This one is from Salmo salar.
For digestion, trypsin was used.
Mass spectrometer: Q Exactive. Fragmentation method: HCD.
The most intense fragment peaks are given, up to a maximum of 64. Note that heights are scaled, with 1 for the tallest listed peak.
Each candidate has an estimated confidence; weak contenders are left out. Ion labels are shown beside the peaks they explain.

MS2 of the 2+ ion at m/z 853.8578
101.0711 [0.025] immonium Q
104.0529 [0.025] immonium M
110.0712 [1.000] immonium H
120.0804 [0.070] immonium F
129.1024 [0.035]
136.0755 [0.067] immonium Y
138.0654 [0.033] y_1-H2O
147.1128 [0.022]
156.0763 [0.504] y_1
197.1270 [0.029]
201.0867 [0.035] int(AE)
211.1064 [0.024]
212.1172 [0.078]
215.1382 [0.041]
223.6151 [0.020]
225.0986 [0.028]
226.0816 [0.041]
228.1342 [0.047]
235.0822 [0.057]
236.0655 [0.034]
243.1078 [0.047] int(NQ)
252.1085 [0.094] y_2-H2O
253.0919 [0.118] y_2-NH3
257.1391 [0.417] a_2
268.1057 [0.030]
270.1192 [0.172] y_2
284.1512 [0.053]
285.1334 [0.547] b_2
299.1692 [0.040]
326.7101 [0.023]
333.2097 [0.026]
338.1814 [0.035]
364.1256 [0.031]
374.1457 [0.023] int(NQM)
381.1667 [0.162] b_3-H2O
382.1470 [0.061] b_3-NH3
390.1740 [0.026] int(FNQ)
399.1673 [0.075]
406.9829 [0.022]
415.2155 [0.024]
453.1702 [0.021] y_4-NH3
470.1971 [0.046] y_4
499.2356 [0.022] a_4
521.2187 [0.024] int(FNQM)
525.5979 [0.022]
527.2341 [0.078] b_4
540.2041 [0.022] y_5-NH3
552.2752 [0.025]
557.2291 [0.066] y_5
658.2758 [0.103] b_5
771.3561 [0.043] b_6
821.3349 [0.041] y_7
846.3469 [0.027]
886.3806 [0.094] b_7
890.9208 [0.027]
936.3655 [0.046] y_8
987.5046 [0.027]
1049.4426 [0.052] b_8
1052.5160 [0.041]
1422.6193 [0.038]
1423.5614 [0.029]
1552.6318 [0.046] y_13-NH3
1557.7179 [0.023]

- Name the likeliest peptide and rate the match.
  HFNQMLDYTSAENH
Reliability: fairly high

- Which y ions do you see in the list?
  y1, y2, y4, y5, y7 and y8.

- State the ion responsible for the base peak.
  For m/z 110.0712, the assignment is immonium H: the immonium ion of histidine.

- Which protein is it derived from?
  Lectin (LOC106597314, A0A1S3QVR5), residues 56 to 69.

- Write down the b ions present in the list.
  b2, b4, b5, b6, b7 and b8.